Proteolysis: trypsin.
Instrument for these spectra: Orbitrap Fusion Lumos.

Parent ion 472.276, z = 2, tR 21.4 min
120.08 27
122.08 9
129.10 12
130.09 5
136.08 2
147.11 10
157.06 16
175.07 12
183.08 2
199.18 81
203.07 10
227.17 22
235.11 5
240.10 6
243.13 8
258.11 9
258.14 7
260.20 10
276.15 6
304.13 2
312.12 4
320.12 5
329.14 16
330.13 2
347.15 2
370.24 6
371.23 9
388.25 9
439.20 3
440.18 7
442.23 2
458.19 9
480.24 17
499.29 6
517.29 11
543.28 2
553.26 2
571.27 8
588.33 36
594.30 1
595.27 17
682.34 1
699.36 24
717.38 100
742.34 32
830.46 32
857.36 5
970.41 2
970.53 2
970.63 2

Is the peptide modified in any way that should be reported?
Modifications to report: none.

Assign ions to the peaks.
129.10 y1-H2O
130.09 y1-NH3
147.11 y1
199.18 a2
227.17 b2
240.10 int. EQ-H2O
243.13 int. LE
258.11 int. EQ
260.20 y2
312.12 int. EAE-H2O
329.14 int. AEQ
330.13 int. EAE
370.24 y3-H2O
371.23 y3-NH3
388.25 y3
442.23 int. AEQL
458.19 int. EAEQ
499.29 y4-H2O
517.29 y4
588.33 y5
699.36 y6-H2O
717.38 y6
830.46 y7

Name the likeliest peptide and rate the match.
1) LLEAEQLK	near certain